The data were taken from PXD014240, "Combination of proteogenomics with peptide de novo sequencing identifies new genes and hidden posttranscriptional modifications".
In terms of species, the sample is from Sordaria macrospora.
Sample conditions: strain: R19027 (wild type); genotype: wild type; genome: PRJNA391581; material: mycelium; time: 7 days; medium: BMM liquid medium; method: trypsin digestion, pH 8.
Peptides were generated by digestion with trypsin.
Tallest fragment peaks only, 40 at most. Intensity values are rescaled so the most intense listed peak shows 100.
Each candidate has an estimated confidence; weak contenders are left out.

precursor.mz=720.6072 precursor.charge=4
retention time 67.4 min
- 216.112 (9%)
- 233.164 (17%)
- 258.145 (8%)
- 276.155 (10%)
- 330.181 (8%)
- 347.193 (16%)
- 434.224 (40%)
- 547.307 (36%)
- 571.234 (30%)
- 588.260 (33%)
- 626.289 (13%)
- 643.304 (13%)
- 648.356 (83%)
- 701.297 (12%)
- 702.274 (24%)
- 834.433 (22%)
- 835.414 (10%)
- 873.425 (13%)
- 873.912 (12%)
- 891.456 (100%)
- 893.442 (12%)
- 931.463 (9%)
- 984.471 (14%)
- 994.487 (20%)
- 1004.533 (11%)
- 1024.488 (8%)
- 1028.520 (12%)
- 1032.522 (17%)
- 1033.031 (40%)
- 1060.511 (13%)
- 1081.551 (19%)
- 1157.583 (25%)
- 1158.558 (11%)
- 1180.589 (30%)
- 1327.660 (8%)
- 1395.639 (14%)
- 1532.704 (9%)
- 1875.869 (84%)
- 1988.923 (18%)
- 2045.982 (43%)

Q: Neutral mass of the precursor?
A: 2878.400 Da, from (m/z − 1.00728) × 4.

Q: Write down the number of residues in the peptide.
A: Length: 25 residues.

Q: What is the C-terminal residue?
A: Lysine, i.e. K.

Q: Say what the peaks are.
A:
y2-18 258.145
y2 276.155
y3 347.193
y4 434.224
y5 547.307
b5-17 571.234
b5 588.260
y6 648.356
b6-18 701.297
b6-17 702.274
y7 834.433
y14^2+ 835.414
b15^2+ 873.912
y8 891.456
y9 1004.533
y18^2+ 1032.522
y18^2+ 13C 1033.031
b20-17^2+ 1158.558
b16 1875.869
b17 1988.923
b18 2045.982

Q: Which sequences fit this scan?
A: KDTENMPPALLHHFDEIGWTLSAEK
Probability: 0.99

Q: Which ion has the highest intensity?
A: m/z 891.456 represents y8, namely the last 8 residues (GWTLSAEK), charge 1+.

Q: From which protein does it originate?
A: Metallo-beta-lactamase domain-containing protein (SMACR_07719, A0A8S8ZB48), residues 72 to 96.

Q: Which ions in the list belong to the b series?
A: b5, b15, b16, b17 and b18.

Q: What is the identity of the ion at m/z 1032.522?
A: It is y18^2+ at m/z 1032.522: the last 18 residues (PALLHHFDEIGWTLSAEK), charge 2+.